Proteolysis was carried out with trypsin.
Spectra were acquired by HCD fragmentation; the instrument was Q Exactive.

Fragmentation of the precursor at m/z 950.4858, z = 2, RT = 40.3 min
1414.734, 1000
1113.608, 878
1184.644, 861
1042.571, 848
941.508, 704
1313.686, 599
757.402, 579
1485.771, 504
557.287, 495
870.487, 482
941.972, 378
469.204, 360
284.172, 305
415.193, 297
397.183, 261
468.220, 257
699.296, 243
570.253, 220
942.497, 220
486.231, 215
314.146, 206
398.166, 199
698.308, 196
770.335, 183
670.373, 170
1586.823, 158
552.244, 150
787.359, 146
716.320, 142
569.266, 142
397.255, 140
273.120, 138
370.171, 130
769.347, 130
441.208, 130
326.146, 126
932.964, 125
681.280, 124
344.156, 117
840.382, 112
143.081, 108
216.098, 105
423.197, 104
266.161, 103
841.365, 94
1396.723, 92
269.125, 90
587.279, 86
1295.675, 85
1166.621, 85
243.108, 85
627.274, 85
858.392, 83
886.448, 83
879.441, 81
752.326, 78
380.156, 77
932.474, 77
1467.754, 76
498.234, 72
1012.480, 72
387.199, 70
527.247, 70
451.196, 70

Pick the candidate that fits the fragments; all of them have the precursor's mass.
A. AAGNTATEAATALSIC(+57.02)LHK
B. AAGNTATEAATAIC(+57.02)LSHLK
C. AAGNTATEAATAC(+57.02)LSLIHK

A, peptide AAGNTATEAATALSIC(+57.02)LHK. For the b and y ions, the match counts are 22 for A, 20 for B and 20 for C.

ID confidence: 0.99
Marked peaks: 143.081 b2; 216.098 int NT; 243.108 int AGN; 266.161 y2-H2O; 273.120 int GNT; 284.172 y2; 314.146 b4; 344.156 int AGNT; 387.199 a5; 397.183 b5-H2O; 397.255 y3; 398.166 b5-NH3; 415.193 b5; 468.220 b6-H2O; 469.204 b6-NH3; 486.231 b6; 557.287 y4; 569.266 b7-H2O; 570.253 b7-NH3; 587.279 b7; 670.373 y5; 698.308 b8-H2O; 699.296 b8-NH3; 716.320 b8; 757.402 y6; 769.347 b9-H2O; 770.335 b9-NH3; 787.359 b9; 840.382 b10-H2O; 841.365 b10-NH3; 858.392 b10; 870.487 y7; 879.441 y17++; 941.972 precursor-NH3++; 1042.571 y9; 1113.608 y10; 1184.644 y11; 1295.675 y12-H2O; 1313.686 y12; 1396.723 y13-H2O; 1414.734 y13; 1467.754 y14-H2O; 1485.771 y14; 1586.823 y15